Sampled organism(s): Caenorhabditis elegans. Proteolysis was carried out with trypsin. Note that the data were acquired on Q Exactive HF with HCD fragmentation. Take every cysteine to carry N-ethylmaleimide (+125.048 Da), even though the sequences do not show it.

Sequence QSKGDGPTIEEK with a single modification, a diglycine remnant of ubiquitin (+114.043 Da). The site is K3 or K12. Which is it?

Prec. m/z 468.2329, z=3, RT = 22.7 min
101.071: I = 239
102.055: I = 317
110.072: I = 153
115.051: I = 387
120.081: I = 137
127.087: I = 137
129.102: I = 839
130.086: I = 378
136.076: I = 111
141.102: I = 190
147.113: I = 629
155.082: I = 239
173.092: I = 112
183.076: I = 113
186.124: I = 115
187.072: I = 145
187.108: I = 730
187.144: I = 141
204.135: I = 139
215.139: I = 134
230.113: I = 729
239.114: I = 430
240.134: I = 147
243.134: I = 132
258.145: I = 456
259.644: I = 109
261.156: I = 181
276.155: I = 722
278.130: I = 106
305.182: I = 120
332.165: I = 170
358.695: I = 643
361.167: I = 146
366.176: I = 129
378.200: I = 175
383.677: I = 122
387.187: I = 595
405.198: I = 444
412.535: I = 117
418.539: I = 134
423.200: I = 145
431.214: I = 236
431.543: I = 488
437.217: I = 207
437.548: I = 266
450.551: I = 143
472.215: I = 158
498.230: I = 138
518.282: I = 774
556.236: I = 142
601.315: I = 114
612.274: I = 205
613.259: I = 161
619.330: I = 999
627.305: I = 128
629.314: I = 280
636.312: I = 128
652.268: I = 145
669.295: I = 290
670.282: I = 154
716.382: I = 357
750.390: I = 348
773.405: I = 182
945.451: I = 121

The evidence from y2 at 276.155, y4 at 518.282 and y5 at 619.330 fits K3 and not K12. Result: site K3, QSK(+114.04)GDGPTIEEK.

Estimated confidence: confident, 99%
Peak labels: y1 147.113, y2 276.155, y3 405.198, y4 518.282, y4²⁺ 259.644, y5 619.330, y6 716.382, y6²⁺ 358.695, y7 773.405, y9 945.451, y1-H2O 129.102, y1-NH3 130.086, y2-H2O 258.145, y3-H2O 387.187, y5-H2O 601.315, y7-H2O²⁺ 378.200, b4-NH3 498.230, b5-H2O 612.274, b5-NH3 613.259, b6-H2O 669.295, b6-NH3 670.282, b7-H2O²⁺ 383.677, a1 101.071, int GP-CO 127.087, int GP 155.082, int TI-CO 187.144, int TI 215.139, int IE 243.134, int K(+114.04)GDG 472.215, E immonium 102.055